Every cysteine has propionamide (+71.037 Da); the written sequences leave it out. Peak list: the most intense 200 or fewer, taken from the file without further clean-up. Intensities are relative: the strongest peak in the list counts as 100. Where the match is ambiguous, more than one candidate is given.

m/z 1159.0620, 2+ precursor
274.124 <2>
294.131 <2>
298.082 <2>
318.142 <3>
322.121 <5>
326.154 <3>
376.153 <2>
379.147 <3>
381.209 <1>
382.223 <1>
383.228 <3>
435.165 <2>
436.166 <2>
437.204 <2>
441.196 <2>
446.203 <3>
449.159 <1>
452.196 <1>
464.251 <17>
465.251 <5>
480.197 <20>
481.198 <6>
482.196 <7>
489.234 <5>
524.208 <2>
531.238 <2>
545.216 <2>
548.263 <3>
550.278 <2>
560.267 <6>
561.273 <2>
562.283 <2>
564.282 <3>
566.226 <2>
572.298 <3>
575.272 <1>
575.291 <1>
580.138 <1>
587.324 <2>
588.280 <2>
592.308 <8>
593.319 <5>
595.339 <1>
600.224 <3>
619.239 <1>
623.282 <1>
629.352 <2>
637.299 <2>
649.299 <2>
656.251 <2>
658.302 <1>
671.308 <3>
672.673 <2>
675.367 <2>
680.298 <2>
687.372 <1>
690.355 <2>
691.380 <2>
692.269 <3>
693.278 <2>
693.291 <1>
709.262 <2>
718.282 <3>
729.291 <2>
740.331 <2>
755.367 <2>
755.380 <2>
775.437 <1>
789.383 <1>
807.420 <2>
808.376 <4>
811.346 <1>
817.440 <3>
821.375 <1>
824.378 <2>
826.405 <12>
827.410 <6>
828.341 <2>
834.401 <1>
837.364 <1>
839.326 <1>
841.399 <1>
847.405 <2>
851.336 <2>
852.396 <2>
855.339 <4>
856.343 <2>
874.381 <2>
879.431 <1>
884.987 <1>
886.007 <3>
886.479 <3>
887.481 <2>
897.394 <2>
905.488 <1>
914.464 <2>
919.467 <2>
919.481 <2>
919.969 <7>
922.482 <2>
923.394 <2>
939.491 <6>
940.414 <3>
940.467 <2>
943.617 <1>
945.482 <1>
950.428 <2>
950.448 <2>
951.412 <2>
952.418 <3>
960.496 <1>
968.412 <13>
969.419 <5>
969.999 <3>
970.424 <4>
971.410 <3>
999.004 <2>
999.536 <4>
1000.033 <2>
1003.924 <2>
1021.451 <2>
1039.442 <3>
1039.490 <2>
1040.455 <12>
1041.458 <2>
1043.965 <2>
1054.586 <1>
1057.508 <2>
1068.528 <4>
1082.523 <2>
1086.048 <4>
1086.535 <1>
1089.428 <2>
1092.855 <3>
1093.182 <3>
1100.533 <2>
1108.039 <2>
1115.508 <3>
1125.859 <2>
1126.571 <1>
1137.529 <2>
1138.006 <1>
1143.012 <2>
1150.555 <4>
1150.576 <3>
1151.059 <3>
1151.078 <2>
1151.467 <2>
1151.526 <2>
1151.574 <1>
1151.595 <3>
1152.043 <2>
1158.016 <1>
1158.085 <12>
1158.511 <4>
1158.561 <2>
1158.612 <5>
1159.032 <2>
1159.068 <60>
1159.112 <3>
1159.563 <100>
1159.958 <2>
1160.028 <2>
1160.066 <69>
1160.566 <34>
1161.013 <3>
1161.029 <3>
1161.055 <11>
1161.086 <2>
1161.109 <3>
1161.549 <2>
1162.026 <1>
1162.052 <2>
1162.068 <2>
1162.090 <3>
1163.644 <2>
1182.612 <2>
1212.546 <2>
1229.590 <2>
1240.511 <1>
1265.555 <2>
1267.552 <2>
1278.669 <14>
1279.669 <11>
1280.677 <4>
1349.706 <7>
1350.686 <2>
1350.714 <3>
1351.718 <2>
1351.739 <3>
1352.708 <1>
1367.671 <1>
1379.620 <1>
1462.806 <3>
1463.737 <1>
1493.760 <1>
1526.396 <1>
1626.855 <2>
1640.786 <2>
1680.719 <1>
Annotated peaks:
y4: 464.251
y5: 592.308
y6: 755.367
y7: 826.405
y8: 939.491
y11: 1278.669
y12: 1349.706
y12 2+: 675.367
y13: 1462.806
y16 2+: 919.467
y17 2+: 969.999
b2: 322.121
b3: 379.147
b4: 480.197
b6: 692.269
b7: 855.339
b8: 968.412
b9: 1039.442
b11: 1265.555
y5-NH3: 575.272
y8-NH3: 922.482
b9-H2O: 1021.451
a2: 294.131
a4: 452.196
precursor-NH3 2+: 1150.555
precursor 2+: 1159.068
internal PYG: 318.142
internal QPYG: 446.203
internal PDYI: 489.234
internal PDYIA: 560.267
internal PEIIAY: 687.372
y4 isotope: 465.251
b4 isotope: 481.198
internal PDYIA isotope: 561.273
b6 isotope: 693.278
y7 isotope: 827.410
b7 isotope: 856.343
b8 isotope: 969.419
b8 2nd isotope: 970.424
precursor-NH3 2+ isotope: 1151.059
precursor 2+ isotope: 1159.563
precursor 2+ 2nd isotope: 1160.066
precursor 2+ 3rd isotope: 1160.566
y11 isotope: 1279.669
y11 2nd isotope: 1280.677
y12 isotope: 1350.714
y12 2nd isotope: 1351.718
Suggested sequence: FCGTPDYIAPEIIAYQPYGK (very strong)
Mods: only the fixed ones; Elemental formula: C109H157N23O31S; Calculated mass: 2316.1137 Da; Precursor mass error: -1.8 ppm; Observed mass: 2316.109 Da; Cleavage: one end was not made by the enzyme; Order taken from the database: F1-C2, P5-D6, P10-E11, P17-K20

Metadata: The specimen is from Homo sapiens. The sample: material: cerebral cortex; clinical group: chronic traumatic encephalopathy; extract: sarkosyl-insoluble fraction. Proteins were cut into peptides with trypsin. Note that the instrument was timsTOF Pro.